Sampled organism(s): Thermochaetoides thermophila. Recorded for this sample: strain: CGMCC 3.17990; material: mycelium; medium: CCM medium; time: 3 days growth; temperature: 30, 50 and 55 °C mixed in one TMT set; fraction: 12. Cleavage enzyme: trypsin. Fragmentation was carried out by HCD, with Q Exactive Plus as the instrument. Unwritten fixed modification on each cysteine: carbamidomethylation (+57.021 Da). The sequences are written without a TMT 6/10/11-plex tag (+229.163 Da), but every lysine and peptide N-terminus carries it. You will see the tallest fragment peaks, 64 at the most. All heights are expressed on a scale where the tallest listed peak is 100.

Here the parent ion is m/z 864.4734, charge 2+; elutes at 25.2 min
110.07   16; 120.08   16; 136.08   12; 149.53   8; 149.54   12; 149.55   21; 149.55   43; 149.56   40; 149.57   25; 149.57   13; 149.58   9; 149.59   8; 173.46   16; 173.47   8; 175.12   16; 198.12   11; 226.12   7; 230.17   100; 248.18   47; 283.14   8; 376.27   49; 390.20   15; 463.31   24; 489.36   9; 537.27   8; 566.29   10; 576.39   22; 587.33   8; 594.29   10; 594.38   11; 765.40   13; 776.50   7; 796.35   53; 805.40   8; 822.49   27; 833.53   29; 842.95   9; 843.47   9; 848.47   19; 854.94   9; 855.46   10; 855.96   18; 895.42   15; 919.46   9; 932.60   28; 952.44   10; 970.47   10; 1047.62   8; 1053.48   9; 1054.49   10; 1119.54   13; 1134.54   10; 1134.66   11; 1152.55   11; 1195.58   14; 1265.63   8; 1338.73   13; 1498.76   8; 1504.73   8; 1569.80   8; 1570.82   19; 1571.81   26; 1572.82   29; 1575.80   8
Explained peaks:
120.08,imm. F
230.17,cleaved tag
376.27,y1
390.20,b1
463.31,y2
566.29,a3
576.39,y3
594.29,b3
776.50,y5
796.35,b5
833.53,y6
855.46,precursor-H2O^2+
855.96,precursor-NH3^2+
895.42,b6
932.60,y7
952.44,b7
1047.62,y8
1053.48,b8
1054.49,b8 isotope
1134.54,b9-H2O
1134.66,y9
1152.55,b9
1265.63,b10
1338.73,y11
Peptide: CGFSDVGTVLSK
Confidence in the match: 99%
Close rivals: nothing close
Mods: only the fixed ones; Elemental formula: C70[13C]8H128N16[15N]2O23S; Error: -0.4 ppm; Cleavages seen: 10 of 11; Taxon: Chaetomium thermophilum; Neutral mass: 1726.932 Da; Stretches of unproven order: G2-F3